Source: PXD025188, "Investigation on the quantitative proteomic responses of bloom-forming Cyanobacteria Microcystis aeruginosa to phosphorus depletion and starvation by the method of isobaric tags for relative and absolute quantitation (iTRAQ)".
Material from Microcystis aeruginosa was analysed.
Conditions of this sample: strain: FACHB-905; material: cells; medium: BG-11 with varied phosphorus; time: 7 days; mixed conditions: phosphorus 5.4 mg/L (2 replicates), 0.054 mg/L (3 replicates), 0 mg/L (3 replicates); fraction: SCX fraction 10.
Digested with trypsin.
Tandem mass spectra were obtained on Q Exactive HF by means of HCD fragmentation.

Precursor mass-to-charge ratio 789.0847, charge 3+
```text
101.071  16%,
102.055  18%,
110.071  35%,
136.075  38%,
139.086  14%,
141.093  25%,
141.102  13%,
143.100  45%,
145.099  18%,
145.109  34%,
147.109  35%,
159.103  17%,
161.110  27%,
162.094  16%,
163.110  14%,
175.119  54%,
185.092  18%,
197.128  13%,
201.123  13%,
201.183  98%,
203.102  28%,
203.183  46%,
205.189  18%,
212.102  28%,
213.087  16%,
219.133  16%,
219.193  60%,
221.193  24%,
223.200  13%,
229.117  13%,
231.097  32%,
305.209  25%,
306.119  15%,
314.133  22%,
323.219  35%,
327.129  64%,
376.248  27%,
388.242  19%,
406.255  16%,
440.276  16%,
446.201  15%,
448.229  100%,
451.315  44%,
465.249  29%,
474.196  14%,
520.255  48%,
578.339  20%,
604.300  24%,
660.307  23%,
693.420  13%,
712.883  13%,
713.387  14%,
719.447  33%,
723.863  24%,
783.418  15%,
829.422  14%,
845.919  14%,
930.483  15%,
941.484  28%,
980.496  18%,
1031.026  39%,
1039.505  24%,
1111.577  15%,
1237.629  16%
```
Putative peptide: [iTRAQ8plex]-TTAFSEVAPVELRPDWSR, 85%; alternatively something unlisted, 15%
Mods: an iTRAQ 8-plex tag on the N-terminus
Chemical formula: C99[13C]7H165N28[15N]O32
Matched intensity: 22%
From protein: Phycobilisome rod linker polypeptide (cpcC1, B0JHB8)
Organism: Microcystis aeruginosa
Observed mass: 2364.232 Da
Peptide ends: one end was not made by the enzyme
Residues the ladder does not order: T2-A3, F4-E6, V7-E11, L12-R13, P14-D15, W16-S17
Peak identities:
y1 175.12
y3 448.23
y5 660.31
y7²⁺ 465.25
y12²⁺ 712.88
y17²⁺ 980.50
b1 406.26
b3 578.34
b6 941.48
y10-NH3 1237.63
E immonium 102.06
cleaved tag 305.21
y12²⁺ isotope 713.39